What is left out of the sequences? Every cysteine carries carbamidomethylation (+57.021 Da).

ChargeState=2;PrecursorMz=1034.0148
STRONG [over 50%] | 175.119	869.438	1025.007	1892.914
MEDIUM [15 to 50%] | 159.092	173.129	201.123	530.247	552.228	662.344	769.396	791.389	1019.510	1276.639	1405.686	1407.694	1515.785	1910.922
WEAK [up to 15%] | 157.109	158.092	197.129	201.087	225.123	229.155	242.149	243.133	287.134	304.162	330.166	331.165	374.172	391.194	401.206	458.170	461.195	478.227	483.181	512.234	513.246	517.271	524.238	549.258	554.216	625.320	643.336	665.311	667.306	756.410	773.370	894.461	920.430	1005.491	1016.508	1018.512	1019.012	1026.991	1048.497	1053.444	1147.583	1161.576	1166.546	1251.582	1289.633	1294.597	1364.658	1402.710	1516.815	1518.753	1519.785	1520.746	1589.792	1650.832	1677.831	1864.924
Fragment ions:
175.119 → y1 +R
304.162 → y2 +E
391.194 → y3 +S
478.227 → y4 +S
549.258 → y5 +A
662.344 → y6 +L
791.389 → y7 +E
920.430 → y8 +E
1048.497 → y9 +Q
1161.576 → y10 +L
1289.633 → y11 +Q
1402.710 → y12 +L
1515.785 → y13 +I
869.438 → y15++ +AE[Cation:Na]
201.123 → b2 +SL
330.166 → b3 +E
401.206 → b4 +A
552.228 → b5 +E[Cation:Na]
665.311 → b6 +I
1147.583 → b10
1276.639 → b11 +E
1405.686 → b12 +E
1518.753 → b13 +L
1589.792 → b14 +A
1892.914 → b17 +SSE
157.109 → y1-H2O
158.092 → y1-NH3
287.134 → y2-NH3
374.172 → y3-NH3
461.195 → y4-NH3
773.370 → y7-H2O
173.129 → a2
1864.924 → a17
1025.007 → parent-H2O++
201.087 → int. EA
225.123 → int. LE-H2O
242.149 → int. LQ
243.133 → int. LE
Call: SLEAEILQLQEELASSER + a sodium ion in place of a proton (+21.982 Da) (site open)
P(correct): 90%
Protein match: Myosin-10 (Myh10, Q61879) | Protein positions: 1684-1701 | Species: Mus musculus | Precursor neutral mass: 2066.015 Da

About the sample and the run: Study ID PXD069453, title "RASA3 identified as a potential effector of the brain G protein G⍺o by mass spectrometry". Sampled organism(s): Mus musculus. Conditions of this sample: material: whole brain lysate immunoprecipitate; treatment: anti-Gαo IP, GTPγS; dose: 100 µM nucleotide; extract: gel plug in-gel tryptic digest. Peptides were produced with trypsin as the protease. These spectra were measured on Q Exactive Plus.